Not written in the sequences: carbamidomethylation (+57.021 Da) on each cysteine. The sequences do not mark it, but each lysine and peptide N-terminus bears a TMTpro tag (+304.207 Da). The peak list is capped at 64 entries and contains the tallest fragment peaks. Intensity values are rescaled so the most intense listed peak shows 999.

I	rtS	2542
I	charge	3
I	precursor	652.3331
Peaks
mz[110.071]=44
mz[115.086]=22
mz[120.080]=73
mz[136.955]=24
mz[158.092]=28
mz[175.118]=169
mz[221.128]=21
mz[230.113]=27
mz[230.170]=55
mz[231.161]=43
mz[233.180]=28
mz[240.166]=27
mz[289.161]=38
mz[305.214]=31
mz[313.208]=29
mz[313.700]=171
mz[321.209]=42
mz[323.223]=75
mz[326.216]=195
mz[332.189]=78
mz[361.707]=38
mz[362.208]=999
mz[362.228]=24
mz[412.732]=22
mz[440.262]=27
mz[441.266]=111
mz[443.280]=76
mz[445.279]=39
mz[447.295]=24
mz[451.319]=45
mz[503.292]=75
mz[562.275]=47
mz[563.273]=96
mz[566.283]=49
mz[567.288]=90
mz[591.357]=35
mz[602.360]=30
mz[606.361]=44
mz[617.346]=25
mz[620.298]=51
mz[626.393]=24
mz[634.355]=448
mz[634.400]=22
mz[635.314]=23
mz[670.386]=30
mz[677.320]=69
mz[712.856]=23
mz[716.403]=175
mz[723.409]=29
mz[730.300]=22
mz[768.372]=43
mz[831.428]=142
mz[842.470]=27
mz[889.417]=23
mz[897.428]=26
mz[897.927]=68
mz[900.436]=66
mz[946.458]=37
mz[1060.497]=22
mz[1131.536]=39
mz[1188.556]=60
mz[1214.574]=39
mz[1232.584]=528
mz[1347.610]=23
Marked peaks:
175.118 → y1 +R
503.292 → y4 +TQV
602.360 → y5 +V
716.403 → y6 +N
831.428 → y7 +D
946.458 → y8 +D
1060.497 → y9 +N
1131.536 → y10 +A
1232.584 → y11 +T
1347.610 → y12 +N(+0.98)
231.161 → b1^2 +R
723.409 → b3 +FN(+0.98)
362.208 → b3^2
412.732 → b4^2 +T
620.298 → b8^2
677.320 → b9^2 +N
158.092 → y1-17
1214.574 → y11-18
591.357 → b2-17
768.372 → b11-18^2
230.113 → TQ internal
120.080 → immonium F
305.214 → cleaved tag
Likeliest peptide: RFN(+0.98)TANDDNVTQVR
Probability: 99%
Bonds covered: 11 of 13
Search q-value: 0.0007
Source protein: Catalase (CAT, P04040)
Organism: Homo sapiens
Measured neutral mass: 1953.977 Da
Order not fixed by the main ion series: T11-V13

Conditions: The sample derives from Homo sapiens. The digestion used trypsin. The mass spectrometer used was Orbitrap Exploris 480, with HCD as the fragmentation method.